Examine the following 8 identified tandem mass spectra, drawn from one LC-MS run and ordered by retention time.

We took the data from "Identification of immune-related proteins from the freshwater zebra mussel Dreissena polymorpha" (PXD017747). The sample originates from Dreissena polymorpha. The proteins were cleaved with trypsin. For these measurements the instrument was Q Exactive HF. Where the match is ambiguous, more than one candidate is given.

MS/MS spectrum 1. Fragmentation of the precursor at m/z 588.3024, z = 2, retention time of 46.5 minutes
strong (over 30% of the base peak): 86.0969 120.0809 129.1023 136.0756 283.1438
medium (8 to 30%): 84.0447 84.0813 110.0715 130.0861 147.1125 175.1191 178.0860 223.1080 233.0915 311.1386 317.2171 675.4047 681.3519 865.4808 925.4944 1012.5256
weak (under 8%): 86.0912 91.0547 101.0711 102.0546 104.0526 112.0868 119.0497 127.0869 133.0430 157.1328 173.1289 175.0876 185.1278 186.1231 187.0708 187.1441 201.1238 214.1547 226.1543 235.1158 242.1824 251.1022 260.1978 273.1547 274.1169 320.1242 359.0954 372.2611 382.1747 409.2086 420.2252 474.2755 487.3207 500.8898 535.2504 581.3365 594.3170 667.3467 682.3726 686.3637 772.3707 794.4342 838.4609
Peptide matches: {"YSSYSTGIGLK": 0.99}
Modified residues: none
Bond coverage: 8 of 10
Ions assigned:
| m/z | ion |
|---|---|
| 84.08 | imm. K-NH3 |
| 86.10 | imm. L/I |
| 129.10 | y1-H2O |
| 130.09 | y1-NH3 |
| 136.08 | imm. Y |
| 147.11 | y1 |
| 223.11 | a2 |
| 233.09 | b2-H2O |
| 251.10 | b2 |
| 260.20 | y2 |
| 317.22 | y3 |
| 320.12 | b3-H2O |
| 487.32 | y5 |
| 675.40 | y7 |
| 838.46 | y8 |
| 925.49 | y9 |
| 1012.53 | y10 |

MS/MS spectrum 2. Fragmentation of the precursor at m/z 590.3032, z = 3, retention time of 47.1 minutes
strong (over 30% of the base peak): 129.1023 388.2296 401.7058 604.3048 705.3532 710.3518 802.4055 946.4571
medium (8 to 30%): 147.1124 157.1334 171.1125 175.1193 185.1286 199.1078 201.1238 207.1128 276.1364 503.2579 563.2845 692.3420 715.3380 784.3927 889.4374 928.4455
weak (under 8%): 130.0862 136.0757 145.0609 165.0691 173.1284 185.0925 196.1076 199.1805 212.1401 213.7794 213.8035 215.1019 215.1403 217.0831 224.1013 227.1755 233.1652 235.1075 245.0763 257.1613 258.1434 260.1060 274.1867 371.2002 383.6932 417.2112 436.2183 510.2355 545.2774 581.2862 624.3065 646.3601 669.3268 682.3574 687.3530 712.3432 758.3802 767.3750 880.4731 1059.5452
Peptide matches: {"M(+15.99)KSISFIGSPTTDNVR": 0.99}
Modified residues: oxidation on M1
Bond coverage: 12 of 15
Ions assigned:
| m/z | ion |
|---|---|
| 145.06 | int(GS) |
| 171.11 | int(IG) |
| 173.13 | int(SI-CO) |
| 175.12 | y1 |
| 185.09 | int(SP) |
| 199.11 | int(PT) |
| 201.12 | int(SI) |
| 207.11 | int(SF-CO) |
| 212.14 | b2-CH4SO |
| 217.08 | int(TD) |
| 235.11 | int(SF) |
| 257.16 | y2-NH3 |
| 258.14 | int(IGS) |
| 274.19 | y2 |
| 276.14 | b2 |
| 371.20 | y3-NH3 |
| 388.23 | y3 |
| 401.71 | y7(2+) |
| 436.22 | y8-H2O(2+) |
| 503.26 | y4 |
| 545.28 | b5-H2O |
| 563.28 | b5 |
| 604.30 | y5 |
| 646.36 | b6-CH4SO |
| 682.36 | a6 |
| 692.34 | b6-H2O |
| 705.35 | y6 |
| 710.35 | b6 |
| 784.39 | y7-H2O |
| 802.41 | y7 |
| 889.44 | y8 |
| 928.45 | y9-H2O |
| 946.46 | y9 |
| 1059.55 | y10 |

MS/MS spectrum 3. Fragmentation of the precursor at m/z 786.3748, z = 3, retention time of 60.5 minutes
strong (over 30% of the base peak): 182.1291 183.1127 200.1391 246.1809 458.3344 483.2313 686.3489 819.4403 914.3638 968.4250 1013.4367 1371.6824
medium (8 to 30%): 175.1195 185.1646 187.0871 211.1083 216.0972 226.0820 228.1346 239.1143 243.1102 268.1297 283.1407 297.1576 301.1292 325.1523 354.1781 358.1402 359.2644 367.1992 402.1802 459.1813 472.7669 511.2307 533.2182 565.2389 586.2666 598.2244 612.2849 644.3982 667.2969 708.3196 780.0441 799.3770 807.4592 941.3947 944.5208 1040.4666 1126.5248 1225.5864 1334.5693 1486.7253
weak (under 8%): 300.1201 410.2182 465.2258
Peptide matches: {"QVGGWTNQDPSDQHYADVLVK": 0.90}
Modified residues: none
Bond coverage: 9 of 20
Ions assigned:
| m/z | ion |
|---|---|
| 200.14 | a2 |
| 211.11 | b2-NH3 |
| 216.10 | int(TN) |
| 228.13 | b2 |
| 243.11 | int(NQ) |
| 246.18 | y2 |
| 268.13 | b3-NH3 |
| 300.12 | int(DPS) |
| 301.13 | int(HY) |
| 325.15 | b4-NH3 |
| 359.26 | y3 |
| 402.18 | int(WTN) |
| 458.33 | y4 |
| 459.18 | int(TNQD) |
| 472.77 | y8(2+) |
| 511.23 | b5-NH3 |
| 565.24 | int(PSDQH) |
| 612.28 | b6-NH3 |
| 644.40 | y6 |
| 686.35 | y12(2+) |
| 799.38 | y14-NH3(2+) |
| 807.46 | y7 |
| 941.39 | b17-H2O(2+) |
| 944.52 | y8 |
| 968.43 | b9-H2O |
| 1371.68 | y12 |
| 1486.73 | y13 |

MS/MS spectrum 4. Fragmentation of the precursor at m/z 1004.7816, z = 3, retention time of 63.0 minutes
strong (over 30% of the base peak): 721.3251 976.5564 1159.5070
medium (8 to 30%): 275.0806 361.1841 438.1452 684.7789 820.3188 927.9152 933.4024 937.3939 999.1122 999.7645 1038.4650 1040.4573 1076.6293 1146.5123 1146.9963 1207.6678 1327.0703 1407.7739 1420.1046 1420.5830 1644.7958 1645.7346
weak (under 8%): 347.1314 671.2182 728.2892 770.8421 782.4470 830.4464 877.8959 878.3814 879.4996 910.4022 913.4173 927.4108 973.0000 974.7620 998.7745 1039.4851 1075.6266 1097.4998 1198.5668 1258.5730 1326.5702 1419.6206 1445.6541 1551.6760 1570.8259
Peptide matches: {"RTQGYDSEC(+57.02)RDSIWVPELPSC(+57.02)DADR": 0.90}
Modified residues: carbamidomethylation on C9 and carbamidomethylation on C21
Bond coverage: 10 of 24
Ions assigned:
| m/z | ion |
|---|---|
| 361.18 | y3 |
| 684.78 | b11(2+) |
| 721.33 | b6 |
| 728.29 | b12(2+) |
| 820.32 | y7 |
| 877.90 | b14(2+) |
| 927.41 | b15(2+) |
| 933.40 | y8 |
| 937.39 | b8 |
| 998.77 | p-H2O(3+) |
| 999.11 | p-NH3(3+) |
| 1038.47 | y17(2+) |
| 1040.46 | b17(2+) |
| 1146.51 | y19(2+) |
| 1159.51 | y10 |
| 1258.57 | y11 |
| 1326.57 | b22(2+) |
| 1327.07 | b22(2+)+i |
| 1419.62 | b24(2+) |
| 1420.10 | y24-NH3(2+) |
| 1551.68 | b13-NH3 |
| 1644.80 | y14 |

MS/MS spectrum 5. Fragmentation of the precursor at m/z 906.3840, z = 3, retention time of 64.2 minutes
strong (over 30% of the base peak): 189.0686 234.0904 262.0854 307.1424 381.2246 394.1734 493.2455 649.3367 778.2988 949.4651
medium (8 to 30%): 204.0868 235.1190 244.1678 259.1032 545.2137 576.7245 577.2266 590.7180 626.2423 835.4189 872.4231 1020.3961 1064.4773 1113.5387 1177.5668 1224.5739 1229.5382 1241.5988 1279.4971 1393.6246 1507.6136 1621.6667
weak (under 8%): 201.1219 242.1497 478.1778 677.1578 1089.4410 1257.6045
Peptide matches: {"C(+57.02)TPGYC(+57.02)YHGGQC(+57.02)VLDNWGVVSC(+57.02)K": 0.90}
Modified residues: carbamidomethylation on C1, carbamidomethylation on C6, carbamidomethylation on C12 and carbamidomethylation on C22
Bond coverage: 9 of 22
Ions assigned:
| m/z | ion |
|---|---|
| 234.09 | a2 |
| 262.09 | b2 |
| 307.14 | y2 |
| 394.17 | y3 |
| 478.18 | int(PGYC(+57.02)) |
| 493.25 | y4 |
| 649.34 | y6 |
| 778.30 | int(PGYC(+57.02)YH) |
| 835.42 | y7 |
| 949.47 | y8 |
| 1064.48 | y9 |
| 1177.57 | y10 |

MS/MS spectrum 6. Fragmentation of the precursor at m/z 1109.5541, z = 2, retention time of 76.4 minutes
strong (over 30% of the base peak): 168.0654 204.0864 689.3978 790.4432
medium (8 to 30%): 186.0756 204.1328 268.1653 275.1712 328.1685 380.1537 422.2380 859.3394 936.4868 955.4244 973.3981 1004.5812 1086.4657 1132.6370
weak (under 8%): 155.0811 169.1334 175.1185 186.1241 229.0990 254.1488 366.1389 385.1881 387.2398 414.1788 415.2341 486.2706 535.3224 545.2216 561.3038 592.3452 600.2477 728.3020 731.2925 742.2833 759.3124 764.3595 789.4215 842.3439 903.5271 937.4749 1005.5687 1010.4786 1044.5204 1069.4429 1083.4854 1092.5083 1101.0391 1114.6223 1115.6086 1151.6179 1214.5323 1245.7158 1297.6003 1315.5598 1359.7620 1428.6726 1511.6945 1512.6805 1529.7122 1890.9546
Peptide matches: {"MPVGC(+57.02)GEQNIQTLTPGLFAGK": 0.98}
Modified residues: carbamidomethylation on C5
Bond coverage: 17 of 20
Ions assigned:
| m/z | ion |
|---|---|
| 155.08 | int(PG) |
| 186.12 | y2-H2O |
| 204.13 | y2 |
| 229.10 | b2 |
| 254.15 | int(PVG) |
| 268.17 | int(PGL) |
| 275.17 | y3 |
| 328.17 | b3 |
| 385.19 | b4 |
| 414.18 | int(PVGC(+57.02)) |
| 415.23 | int(PGLF) |
| 422.24 | y4 |
| 486.27 | int(PGLFA) |
| 535.32 | y5 |
| 545.22 | b5 |
| 592.35 | y6 |
| 600.25 | int(PVGC(+57.02)GE) |
| 689.40 | y7 |
| 731.29 | b7 |
| 790.44 | y8 |
| 859.34 | b8 |
| 903.53 | y9 |
| 937.47 | y18-NH3(2+) |
| 973.40 | b9 |
| 1004.58 | y10 |
| 1069.44 | b10-NH3 |
| 1086.47 | b10 |
| 1101.04 | p-NH3(2+) |
| 1114.62 | y11-H2O |
| 1115.61 | y11-NH3 |
| 1132.64 | y11 |
| 1214.53 | b11 |
| 1245.72 | y12 |
| 1315.56 | b12 |
| 1359.76 | y13 |
| 1428.67 | b13 |
| 1511.69 | b14-H2O |
| 1512.68 | b14-NH3 |
| 1529.71 | b14 |
| 1890.95 | y18 |

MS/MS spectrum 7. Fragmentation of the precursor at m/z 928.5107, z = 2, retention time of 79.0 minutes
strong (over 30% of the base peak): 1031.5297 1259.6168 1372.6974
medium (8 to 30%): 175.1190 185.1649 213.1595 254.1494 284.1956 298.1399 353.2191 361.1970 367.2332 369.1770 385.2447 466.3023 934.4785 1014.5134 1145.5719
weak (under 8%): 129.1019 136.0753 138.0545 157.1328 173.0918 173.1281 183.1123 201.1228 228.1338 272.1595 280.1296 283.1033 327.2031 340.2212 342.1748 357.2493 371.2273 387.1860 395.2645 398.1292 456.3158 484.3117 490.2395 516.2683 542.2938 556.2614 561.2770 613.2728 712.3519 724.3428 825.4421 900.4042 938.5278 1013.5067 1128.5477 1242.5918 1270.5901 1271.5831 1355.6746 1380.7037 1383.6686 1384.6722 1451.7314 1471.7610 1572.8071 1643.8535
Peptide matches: {"IVATVLNNPPLYAEWR": 0.99}
Modified residues: none
Bond coverage: 13 of 15
Ions assigned:
| m/z | ion |
|---|---|
| 136.08 | imm. Y |
| 173.09 | int(AT) |
| 173.13 | int(TV-CO) |
| 175.12 | y1 |
| 183.11 | int(TV-H2O) |
| 185.16 | a2 |
| 201.12 | int(TV) |
| 213.16 | b2 |
| 228.13 | int(LN) |
| 254.15 | int(VAT-H2O) |
| 272.16 | int(VAT) |
| 284.20 | b3 |
| 327.20 | int(VLN) |
| 342.17 | int(LNN) |
| 357.25 | a4 |
| 361.20 | y2 |
| 367.23 | b4-H2O |
| 371.23 | int(VATV) |
| 385.24 | b4 |
| 456.32 | a5 |
| 466.30 | b5-H2O |
| 484.31 | b5 |
| 490.24 | y3 |
| 516.27 | y8(2+) |
| 542.29 | int(PPLYA) |
| 561.28 | y4 |
| 724.34 | y5 |
| 934.48 | y7 |
| 1031.53 | y8 |
| 1128.55 | y9-NH3 |
| 1145.57 | y9 |
| 1242.59 | y10-NH3 |
| 1259.62 | y10 |
| 1355.67 | y11-NH3 |
| 1372.70 | y11 |
| 1471.76 | y12 |
| 1572.81 | y13 |
| 1643.85 | y14 |

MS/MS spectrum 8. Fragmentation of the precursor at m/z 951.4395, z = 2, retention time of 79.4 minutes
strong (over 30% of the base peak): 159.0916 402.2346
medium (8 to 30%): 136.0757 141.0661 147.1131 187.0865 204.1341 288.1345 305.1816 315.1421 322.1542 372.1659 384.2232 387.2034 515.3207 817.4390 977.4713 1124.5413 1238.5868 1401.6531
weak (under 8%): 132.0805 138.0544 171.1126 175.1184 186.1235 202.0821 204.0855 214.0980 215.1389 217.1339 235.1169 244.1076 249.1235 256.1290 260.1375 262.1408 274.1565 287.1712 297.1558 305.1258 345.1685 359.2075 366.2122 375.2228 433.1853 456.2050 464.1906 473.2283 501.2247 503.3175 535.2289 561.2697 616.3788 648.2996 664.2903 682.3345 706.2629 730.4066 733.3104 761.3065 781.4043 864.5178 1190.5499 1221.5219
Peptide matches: {"AGWWYNFC(+57.02)SNTLPTGK": 0.99}
Modified residues: carbamidomethylation on C8
Bond coverage: 12 of 15
Ions assigned:
| m/z | ion |
|---|---|
| 136.08 | imm. Y |
| 147.11 | y1 |
| 159.09 | imm. W |
| 186.12 | y2-H2O |
| 202.08 | int(SN) |
| 204.13 | y2 |
| 215.14 | int(TL) |
| 244.11 | int(GW) |
| 256.13 | int(PTG) |
| 287.17 | y3-H2O |
| 305.18 | y3 |
| 315.14 | b3 |
| 384.22 | y4-H2O |
| 402.23 | y4 |
| 464.19 | int(WYN) |
| 473.23 | a4 |
| 501.22 | b4 |
| 515.32 | y5 |
| 664.29 | b5 |
| 730.41 | y7 |
| 761.31 | b6-NH3 |
| 817.44 | y8 |
| 977.47 | y9 |
| 1124.54 | y10 |
| 1238.59 | y11 |
| 1401.65 | y12 |